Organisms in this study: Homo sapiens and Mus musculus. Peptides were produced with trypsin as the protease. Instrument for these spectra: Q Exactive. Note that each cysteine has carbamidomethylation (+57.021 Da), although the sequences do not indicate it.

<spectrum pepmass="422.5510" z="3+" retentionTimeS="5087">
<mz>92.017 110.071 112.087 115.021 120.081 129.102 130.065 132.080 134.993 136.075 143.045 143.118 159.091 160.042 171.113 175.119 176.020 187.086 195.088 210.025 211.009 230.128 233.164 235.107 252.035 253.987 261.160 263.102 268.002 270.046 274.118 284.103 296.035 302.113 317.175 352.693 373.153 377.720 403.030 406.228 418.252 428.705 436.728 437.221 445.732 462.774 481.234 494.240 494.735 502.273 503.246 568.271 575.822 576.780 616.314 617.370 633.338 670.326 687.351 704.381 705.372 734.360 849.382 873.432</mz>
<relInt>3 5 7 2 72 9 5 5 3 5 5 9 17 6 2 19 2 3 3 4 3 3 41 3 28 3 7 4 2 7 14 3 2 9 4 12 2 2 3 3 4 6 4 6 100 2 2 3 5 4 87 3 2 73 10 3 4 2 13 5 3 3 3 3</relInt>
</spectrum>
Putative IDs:
- LFDWANTSRR [high]
Modified residues: none | Formula: C56H84N18O16 | Monoisotopic mass: 1264.6313 Da | Error: -0.1 ppm | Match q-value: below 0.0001 | Order not fixed by the main ion series: N6-T7, S8-R9
Fragment ions: 445.732 (y7++), 503.246 (y8++), 576.780 (y9++), 120.081 (immonium F), 233.164 (a2), 175.119 (y1), 159.091 (immonium W), 274.118 (internal-DW-CO), 687.351 (y6-NH3), 352.693 (y6++), 616.314 (y5-NH3), 302.113 (internal-DW), 261.160 (b2), 112.087 (immonium R-NH3), 437.221 (y7-NH3++), 494.735 (y8-NH3++), 704.381 (y6), 502.273 (y4-NH3), 263.102 (internal-FD), 436.728 (y7-H2O++), 317.175 (y5++), 418.252 (y3), 633.338 (y5), 568.271 (y9-NH3++), 873.432 (y7-NH3), 494.240 (y8-H2O++), 235.107 (internal-FD-CO), 373.153 (internal-DWA)